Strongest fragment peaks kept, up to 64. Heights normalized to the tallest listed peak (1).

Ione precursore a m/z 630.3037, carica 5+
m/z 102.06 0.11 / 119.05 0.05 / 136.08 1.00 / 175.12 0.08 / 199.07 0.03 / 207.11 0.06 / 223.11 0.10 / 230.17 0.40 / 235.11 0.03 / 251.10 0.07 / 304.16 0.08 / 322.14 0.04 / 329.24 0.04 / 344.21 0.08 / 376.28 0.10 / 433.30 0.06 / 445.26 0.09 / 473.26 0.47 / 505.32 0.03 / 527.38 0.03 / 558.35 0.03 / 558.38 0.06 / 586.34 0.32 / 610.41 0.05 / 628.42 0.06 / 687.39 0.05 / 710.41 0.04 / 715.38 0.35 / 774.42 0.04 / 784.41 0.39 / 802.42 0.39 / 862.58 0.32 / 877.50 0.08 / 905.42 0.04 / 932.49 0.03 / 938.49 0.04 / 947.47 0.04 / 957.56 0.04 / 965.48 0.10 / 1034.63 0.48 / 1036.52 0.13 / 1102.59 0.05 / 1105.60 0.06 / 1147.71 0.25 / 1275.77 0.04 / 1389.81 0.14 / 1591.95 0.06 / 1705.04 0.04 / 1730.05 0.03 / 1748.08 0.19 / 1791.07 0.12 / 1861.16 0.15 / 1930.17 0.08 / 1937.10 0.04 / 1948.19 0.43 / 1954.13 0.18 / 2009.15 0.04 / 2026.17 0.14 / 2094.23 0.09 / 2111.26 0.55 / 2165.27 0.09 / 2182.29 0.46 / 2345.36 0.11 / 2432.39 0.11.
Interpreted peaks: 376.28: y1 +K[TMT6plex] | 433.30: y2 +G | 710.41: y5 +GGY | 938.49: y7 +PM | 102.06: imm E | 136.08: imm Y | 230.17: whole tag
Peptide matches:
* [TMT6plex]-EVYEGEVTELTPC[Carbamidomethyl]ETENPMGGYGK[TMT6plex] (0.60)
Observed mass: 3146.482 Da

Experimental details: The sample derives from Homo sapiens. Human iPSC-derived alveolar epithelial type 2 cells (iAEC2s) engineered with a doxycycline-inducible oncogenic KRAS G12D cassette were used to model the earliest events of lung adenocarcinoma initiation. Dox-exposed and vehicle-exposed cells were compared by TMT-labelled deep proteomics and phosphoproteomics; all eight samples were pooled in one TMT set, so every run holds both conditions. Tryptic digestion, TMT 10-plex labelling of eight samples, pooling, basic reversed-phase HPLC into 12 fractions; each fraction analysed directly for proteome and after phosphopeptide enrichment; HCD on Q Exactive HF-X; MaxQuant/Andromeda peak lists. Recorded for this sample: strain: iPSC line with NKX2-1 GFP and SFTPC tdTomato reporters; material: iPSC-derived alveolar epithelial type 2 cells; genotype: doxycycline-inducible KRAS G12D in AAVS1; extract: whole proteome; tmt mix: doxycycline vs vehicle. The peptides come from proteins digested with trypsin. For these measurements the instrument was Q Exactive HF-X. The peak lists were processed by MaxQuant, which moves fragments of known charge to their 1+ m/z.